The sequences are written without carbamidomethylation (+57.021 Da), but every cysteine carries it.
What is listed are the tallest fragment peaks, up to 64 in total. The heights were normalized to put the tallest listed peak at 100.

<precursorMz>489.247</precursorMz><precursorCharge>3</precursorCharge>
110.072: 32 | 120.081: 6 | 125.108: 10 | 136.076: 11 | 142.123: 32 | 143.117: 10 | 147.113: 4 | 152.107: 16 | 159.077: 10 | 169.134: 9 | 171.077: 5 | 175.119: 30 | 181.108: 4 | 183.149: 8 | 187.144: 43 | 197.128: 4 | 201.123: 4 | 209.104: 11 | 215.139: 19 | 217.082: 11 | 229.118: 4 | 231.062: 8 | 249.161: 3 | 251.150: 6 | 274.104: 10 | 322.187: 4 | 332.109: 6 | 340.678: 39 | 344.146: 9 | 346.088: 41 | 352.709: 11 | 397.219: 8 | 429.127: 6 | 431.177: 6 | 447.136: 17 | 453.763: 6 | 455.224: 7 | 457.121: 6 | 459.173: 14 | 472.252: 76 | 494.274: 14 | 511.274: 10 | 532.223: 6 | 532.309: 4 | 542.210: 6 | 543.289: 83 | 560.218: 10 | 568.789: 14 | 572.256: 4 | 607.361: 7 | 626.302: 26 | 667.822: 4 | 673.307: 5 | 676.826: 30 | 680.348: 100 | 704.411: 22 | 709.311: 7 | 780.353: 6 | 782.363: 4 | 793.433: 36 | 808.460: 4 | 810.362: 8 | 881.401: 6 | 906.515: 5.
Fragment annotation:
mz,ion
110.072,H immonium
175.119,y1
181.108,int(HA-CO)
187.144,a2
197.128,b2-H2O
201.123,int(DL-CO)
209.104,int(HA)
215.139,b2
217.082,int(TD)
229.118,int(DL)
231.062,int(DD)
251.150,int(LH)
322.187,int(LHA)
332.109,int(TDD)
340.678,y6^2+
344.146,int(DDL)
346.088,int(DDD)
397.219,y7^2+
447.136,int(TDDD)
453.763,y8^2+
455.224,y4-NH3
459.173,int(DDDL)
472.252,y4
511.274,y9^2+
532.223,a5
542.210,b5-H2O
543.289,y5
560.218,b5
568.789,y10^2+
626.302,y11^2+
667.822,y12-H2O^2+
673.307,b6
676.826,y12^2+
680.348,y6
793.433,y7
906.515,y8
Possible sequences:
1. LTDDDLLHAPAER [99%]
PTMs: none
Calculated mass: 1464.7209 Da
Explained intensity: 75%
Bond coverage: 10 of 12
Neutral mass: 1464.719 Da
Probable co-eluting peptide: TGDPLGYVR [z=2] - b2 159.077, b3 274.104, y4 494.274, y5 607.361, y6 704.411

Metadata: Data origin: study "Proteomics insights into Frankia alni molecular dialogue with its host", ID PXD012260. Source organism: Frankia alni ACN14a. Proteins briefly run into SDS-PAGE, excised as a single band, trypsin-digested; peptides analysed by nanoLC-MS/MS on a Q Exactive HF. Sample details: strain: ACN14a. Enzymatic digestion was performed using trypsin.